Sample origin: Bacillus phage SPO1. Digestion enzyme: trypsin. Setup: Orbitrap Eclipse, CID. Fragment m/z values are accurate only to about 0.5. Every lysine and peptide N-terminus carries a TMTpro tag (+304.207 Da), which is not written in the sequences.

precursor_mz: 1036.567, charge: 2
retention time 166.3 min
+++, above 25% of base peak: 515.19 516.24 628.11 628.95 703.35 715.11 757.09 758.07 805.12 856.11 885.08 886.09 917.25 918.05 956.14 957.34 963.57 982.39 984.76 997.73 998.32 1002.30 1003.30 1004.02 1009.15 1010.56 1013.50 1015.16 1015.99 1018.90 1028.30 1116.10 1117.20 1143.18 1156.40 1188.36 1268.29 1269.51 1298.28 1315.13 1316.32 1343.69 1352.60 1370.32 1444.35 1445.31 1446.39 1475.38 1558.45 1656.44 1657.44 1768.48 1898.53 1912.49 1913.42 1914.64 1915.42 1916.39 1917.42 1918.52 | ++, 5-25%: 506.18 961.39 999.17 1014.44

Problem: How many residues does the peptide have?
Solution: 16 residues in total.

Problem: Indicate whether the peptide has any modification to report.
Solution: Modifications to report: none.

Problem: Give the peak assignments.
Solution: 917.25 y(8), 1116.10 y(10), 1444.35 y(13), 515.19 b(2), 628.11 b(3), 757.09 b(4), 885.08 b(5), 956.14 b(6), 1268.29 b(9), 1009.15 b(7)-H2O, 1352.60 b(10)-NH3, 758.07 b(4) isotope, 886.09 b(5) isotope

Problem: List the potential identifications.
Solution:
* PLLEQAAQLTGNDELR, 99%